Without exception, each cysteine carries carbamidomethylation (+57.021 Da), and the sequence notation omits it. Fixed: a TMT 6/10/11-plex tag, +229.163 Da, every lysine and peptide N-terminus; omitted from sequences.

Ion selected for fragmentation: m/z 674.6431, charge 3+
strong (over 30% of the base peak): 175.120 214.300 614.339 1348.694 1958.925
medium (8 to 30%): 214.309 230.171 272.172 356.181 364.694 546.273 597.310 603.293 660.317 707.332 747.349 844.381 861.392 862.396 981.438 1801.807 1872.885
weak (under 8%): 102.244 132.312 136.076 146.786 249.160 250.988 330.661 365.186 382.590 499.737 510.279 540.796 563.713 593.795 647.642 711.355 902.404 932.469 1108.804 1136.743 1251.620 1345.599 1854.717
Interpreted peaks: y1 (175.12) | y2 (272.17) | y5 (614.34) | y6++ (365.19) | b4 (546.27) | b5 (603.29) | b6 (660.32) | b7 (747.35) | b8 (861.39) | y5-NH3 (597.31) | y6-H2O (711.36) | y6-H2O++ (356.18) | tag ion (230.17)
ID: GGSN(deam)GGSNVGM(ox)EDGERPR
Estimated probability: 90%
PTMs: deamidation on N4 and oxidation on M11
Chemical formula: C75[13C]4H129N26[15N]O33S
Monoisotopic mass: 2020.9071 Da
Precursor mass error: +0.2 ppm
Explained intensity: 37%
Cleavages seen: 9 of 17
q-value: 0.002
Protein match: Protein PRRC2A (PRRC2A, P48634)
Protein's organism: Homo sapiens
Neutral mass: 2020.907 Da

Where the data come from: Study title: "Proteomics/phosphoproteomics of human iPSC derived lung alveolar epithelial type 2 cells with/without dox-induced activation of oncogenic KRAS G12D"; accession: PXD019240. Sampled organism(s): Homo sapiens. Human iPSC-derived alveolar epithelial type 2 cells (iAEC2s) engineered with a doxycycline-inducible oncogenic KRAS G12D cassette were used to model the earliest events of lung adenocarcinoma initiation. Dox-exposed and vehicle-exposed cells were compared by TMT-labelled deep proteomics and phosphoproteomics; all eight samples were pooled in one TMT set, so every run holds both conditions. The sample: strain: iPSC line with NKX2-1 GFP and SFTPC tdTomato reporters; material: iPSC-derived alveolar epithelial type 2 cells; genotype: doxycycline-inducible KRAS G12D in AAVS1; extract: whole proteome; tmt mix: doxycycline vs vehicle. Digestion was done with trypsin. The mass spectrometer used for acquisition was Q Exactive HF-X. Fragments with a clear isotope pattern were recalculated as singly charged ions.